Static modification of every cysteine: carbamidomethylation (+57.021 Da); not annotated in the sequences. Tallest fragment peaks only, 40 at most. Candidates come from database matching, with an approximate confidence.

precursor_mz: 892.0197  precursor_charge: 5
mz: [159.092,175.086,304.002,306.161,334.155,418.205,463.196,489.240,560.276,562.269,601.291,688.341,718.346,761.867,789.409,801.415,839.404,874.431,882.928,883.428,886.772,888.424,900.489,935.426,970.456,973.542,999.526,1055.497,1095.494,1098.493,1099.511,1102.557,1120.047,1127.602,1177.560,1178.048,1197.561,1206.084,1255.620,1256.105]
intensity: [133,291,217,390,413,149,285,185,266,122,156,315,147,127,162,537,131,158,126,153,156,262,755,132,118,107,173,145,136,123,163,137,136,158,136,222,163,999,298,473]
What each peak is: y8 = 935.426, y9 = 1098.493, y10 = 1197.561, y19²⁺ = 1120.047, y20²⁺ = 1177.560, y21²⁺ = 1206.084, y22²⁺ = 1255.620, b2 = 334.155, b3 = 463.196, b4 = 562.269, a2 = 306.161, p-H2O⁵⁺ = 888.424, Imm-W = 159.092
Interpretation: FWEVISDEHGIDPSGNYVGDSDLQLERISVYYNEASSHK
ID confidence: 90%
Mods: none | Formula: C197H287N51O68 | Calculated monoisotopic mass: 4455.0568 Da | Error: +1.2 ppm | Matched intensity: 38% | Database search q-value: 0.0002 | Organism: Bos taurus | Stretches of unproven order: F1-W2, I5-Y17, S21-S29, Y32-K39

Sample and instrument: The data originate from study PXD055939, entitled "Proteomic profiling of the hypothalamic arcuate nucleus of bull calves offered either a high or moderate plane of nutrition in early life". The sample comes from Bos taurus. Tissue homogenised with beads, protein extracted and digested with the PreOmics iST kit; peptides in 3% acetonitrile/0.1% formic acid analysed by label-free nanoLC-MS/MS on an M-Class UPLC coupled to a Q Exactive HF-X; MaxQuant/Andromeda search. The sample: material: hypothalamic arcuate nucleus. Proteins were digested with trypsin. The experiment used HCD for fragmentation.